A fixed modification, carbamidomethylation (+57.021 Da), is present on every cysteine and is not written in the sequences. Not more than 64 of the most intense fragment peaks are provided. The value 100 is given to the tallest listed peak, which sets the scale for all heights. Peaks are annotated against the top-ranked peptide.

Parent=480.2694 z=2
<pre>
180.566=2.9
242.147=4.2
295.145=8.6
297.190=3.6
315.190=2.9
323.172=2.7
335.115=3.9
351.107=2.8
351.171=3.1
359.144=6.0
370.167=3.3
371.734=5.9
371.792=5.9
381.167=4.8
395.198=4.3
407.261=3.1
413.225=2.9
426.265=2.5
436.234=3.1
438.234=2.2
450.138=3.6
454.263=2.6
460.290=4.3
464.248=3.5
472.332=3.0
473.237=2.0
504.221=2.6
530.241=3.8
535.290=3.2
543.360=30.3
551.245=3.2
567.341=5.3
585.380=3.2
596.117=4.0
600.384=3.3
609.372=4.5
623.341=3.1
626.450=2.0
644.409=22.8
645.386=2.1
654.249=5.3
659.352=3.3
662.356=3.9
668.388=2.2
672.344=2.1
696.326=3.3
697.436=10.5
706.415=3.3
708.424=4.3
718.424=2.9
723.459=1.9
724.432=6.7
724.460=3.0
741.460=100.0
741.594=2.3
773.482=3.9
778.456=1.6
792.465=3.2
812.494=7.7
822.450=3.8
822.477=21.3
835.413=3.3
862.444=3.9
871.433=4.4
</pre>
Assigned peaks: 454.263 PTALA internal | 472.332 y4 | 543.360 y5 | 644.409 y6 | 672.344 b7 | 723.459 y7-H2O | 724.432 y7-NH3 | 741.460 y7 | 812.494 y8
Candidate: M[Oxidation]APTALALR
Match confidence: almost certain, 99%
PTMs: oxidation on M1; Neutral mass: 958.524 Da; Order not fixed by the main ion series: L6-A7, L8-R9

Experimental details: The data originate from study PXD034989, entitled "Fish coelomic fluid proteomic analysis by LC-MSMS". Digestion: trypsin. The data come from timsTOF Pro.